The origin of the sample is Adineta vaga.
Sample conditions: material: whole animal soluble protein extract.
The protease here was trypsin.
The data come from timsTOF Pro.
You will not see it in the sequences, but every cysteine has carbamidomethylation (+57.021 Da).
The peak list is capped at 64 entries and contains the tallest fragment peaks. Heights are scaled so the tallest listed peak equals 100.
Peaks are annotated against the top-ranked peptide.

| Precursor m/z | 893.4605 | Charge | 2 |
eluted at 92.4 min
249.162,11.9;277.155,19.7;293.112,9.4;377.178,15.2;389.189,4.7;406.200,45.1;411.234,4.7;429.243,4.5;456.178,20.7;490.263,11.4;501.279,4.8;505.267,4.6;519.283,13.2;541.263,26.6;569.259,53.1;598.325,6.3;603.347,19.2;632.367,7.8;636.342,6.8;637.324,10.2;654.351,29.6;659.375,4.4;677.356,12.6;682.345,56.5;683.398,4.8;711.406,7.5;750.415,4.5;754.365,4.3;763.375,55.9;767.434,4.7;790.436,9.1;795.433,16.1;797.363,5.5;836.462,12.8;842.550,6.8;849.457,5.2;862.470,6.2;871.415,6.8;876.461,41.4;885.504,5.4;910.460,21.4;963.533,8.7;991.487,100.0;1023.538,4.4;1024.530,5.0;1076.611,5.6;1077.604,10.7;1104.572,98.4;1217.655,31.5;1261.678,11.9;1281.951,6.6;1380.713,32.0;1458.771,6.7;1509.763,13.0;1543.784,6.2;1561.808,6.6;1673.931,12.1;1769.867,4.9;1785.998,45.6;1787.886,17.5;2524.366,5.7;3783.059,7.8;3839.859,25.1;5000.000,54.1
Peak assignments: 249.162 a_2, 277.155 b_2, 293.112 YE internal, 377.178 y_3, 406.200 b_3, 456.178 YEY internal, 490.263 y_4, 505.267 YLID internal, 519.283 EYLI internal, 541.263 a_4, 569.259 b_4, 603.347 y_5, 654.351 a_5, 682.345 b_5, 763.375 y_6, 767.434 a_6, 795.433 b_6, 876.461 y_7, 910.460 b_7, 991.487 y_8, 1023.538 b_8, 1104.572 y_9, 1217.655 y_10, 1380.713 y_11, 1509.763 y_12
First choice: LYEYLIDLCLIDSR - very strong
Modified residues: only the fixed ones
Chemical formula: C81H128N18O25S
Theoretical neutral mass: 1784.9019 Da
Share of listed intensity explained: 66%
Backbone bonds with an ion: 10 of 13
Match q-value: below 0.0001
Precursor neutral mass: 1784.906 Da
Residues whose order the peaks leave open: L1-Y2, D12-R14